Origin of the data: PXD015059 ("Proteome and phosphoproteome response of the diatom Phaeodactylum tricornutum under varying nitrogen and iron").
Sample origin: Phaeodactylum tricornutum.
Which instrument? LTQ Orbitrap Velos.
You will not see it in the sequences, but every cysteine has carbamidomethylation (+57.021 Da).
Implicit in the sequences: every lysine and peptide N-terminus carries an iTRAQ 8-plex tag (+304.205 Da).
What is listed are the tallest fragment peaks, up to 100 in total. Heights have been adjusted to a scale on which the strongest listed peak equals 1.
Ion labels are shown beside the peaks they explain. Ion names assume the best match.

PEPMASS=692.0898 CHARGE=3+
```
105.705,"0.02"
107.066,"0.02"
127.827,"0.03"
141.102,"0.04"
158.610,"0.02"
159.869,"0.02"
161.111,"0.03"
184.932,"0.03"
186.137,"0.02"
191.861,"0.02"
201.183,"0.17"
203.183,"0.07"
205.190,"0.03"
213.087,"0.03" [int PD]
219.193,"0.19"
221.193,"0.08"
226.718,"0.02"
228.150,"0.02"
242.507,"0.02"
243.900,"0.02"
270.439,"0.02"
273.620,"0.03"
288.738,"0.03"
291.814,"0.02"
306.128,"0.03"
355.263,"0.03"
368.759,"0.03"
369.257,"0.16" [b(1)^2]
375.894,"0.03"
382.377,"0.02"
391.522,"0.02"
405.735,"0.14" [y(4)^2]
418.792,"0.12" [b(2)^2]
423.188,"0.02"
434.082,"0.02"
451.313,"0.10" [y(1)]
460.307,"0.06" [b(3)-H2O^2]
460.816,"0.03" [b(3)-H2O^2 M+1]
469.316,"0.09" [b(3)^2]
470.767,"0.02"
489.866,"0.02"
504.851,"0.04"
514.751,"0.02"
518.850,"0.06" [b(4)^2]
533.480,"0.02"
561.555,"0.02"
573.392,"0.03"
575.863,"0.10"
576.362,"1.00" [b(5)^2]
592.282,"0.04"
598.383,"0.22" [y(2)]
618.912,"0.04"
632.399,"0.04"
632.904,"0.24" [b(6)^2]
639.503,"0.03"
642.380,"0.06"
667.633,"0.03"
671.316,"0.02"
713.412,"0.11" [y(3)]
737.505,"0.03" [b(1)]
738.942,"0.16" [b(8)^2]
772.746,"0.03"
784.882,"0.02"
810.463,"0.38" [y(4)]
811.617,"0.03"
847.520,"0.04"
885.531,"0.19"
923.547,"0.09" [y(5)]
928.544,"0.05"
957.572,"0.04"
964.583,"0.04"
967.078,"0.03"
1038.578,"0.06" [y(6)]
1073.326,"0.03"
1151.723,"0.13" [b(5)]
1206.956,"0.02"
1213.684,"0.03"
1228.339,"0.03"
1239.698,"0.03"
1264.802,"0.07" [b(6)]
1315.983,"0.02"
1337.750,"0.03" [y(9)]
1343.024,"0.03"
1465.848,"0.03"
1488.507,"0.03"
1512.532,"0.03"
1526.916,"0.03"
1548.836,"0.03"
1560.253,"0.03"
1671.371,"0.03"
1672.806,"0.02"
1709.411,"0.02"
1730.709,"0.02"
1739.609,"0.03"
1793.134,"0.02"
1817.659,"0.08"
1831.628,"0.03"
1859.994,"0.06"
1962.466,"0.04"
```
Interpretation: KVTVDLPDFK (99%)
Modifications: only the fixed ones
Calculated mass: 2073.2602 Da
Precursor mass error: -6.1 ppm
Explained intensity: 53%
Measured neutral mass: 2073.248 Da
Order not shown by the fragments: none